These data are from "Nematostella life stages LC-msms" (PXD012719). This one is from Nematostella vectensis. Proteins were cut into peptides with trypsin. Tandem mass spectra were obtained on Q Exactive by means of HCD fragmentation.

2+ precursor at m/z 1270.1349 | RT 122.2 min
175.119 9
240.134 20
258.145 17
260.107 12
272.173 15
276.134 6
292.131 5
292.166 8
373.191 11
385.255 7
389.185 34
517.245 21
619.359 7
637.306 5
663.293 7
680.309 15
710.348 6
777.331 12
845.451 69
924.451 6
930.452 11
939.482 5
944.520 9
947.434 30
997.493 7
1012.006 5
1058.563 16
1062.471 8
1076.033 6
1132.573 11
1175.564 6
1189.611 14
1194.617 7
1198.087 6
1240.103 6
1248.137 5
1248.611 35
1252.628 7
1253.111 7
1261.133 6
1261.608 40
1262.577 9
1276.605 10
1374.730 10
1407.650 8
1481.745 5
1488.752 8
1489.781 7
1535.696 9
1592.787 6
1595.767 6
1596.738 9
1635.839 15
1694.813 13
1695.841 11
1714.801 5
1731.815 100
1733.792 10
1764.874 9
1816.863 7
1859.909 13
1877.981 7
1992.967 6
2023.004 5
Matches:
1. FQTGLDLEFNK(+57.02)MNVPESFLPR - 0.90
Mods: carbamidomethylation on K11 | Chemical formula: C115H175N29O34S | Intensity explained: 35% | Bonds covered: 15 of 20 | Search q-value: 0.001 | Source protein: Vitellogenin (NEMVEDRAFT_v1g205229, A7S177) | Protein positions: 724-744 | Protein's organism: Nematostella vectensis | Observed mass: 2538.255 Da | Stretches of unproven order: F1-Q2, T3-L5, P15-E16, S17-F18
Peak assignments:
175.119 9 y(1)
240.134 20 ?
258.145 17 ?
260.107 12 ?
272.173 15 y(2)
276.134 6 b(2)
292.131 5 ?
292.166 8 ?
373.191 11 ?
385.255 7 y(3)
389.185 34 ?
517.245 21 ?
619.359 7 y(5)
637.306 5 ?
663.293 7 ?
680.309 15 ?
710.348 6 ?
777.331 12 ?
845.451 69 y(7)
924.451 6 ?
930.452 11 ?
939.482 5 y(15)^2+
944.520 9 y(8)
947.434 30 ?
997.493 7 ?
1012.006 5 ?
1058.563 16 y(9)
1062.471 8 ?
1076.033 6 ?
1132.573 11 y(19)^2+
1175.564 6 ?
1189.611 14 y(10)
1194.617 7 ?
1198.087 6 ?
1240.103 6 ?
1248.137 5 ?
1248.611 35 ?
1252.628 7 ?
1253.111 7 ?
1261.133 6 p-18^2+
1261.608 40 p-17^2+
1262.577 9 ?
1276.605 10 ?
1374.730 10 y(11)
1407.650 8 ?
1481.745 5 ?
1488.752 8 y(12)
1489.781 7 ?
1535.696 9 ?
1592.787 6 ?
1595.767 6 b(13)
1596.738 9 ?
1635.839 15 y(13)
1694.813 13 b(14)
1695.841 11 ?
1714.801 5 ?
1731.815 100 ?
1733.792 10 ?
1764.874 9 y(14)
1816.863 7 ?
1859.909 13 ?
1877.981 7 y(15)
1992.967 6 y(16)
2023.004 5 ?